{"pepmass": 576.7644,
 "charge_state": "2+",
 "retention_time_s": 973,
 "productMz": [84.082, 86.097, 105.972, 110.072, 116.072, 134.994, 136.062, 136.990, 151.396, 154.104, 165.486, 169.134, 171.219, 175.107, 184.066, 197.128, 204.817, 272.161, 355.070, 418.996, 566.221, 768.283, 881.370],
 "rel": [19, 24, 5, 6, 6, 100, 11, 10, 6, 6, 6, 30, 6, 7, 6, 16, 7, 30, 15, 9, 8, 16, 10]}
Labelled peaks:
  175.107 y2
  272.161 y3
  768.283 b6
  881.370 b7
  86.097 imm. L/I
ID: FDFDQDLPVG
Chance of being right: 80%
Also possible: other (prob. 20%)

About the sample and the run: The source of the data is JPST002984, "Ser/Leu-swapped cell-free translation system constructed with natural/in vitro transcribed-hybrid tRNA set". Experimental condition: organism: none (cell-free translation system, Escherichia coli components); material: cell-free translation products (peptides). The enzyme used for digestion was trypsin. Peptides were fragmented with HCD and the spectra were recorded on Q Exactive.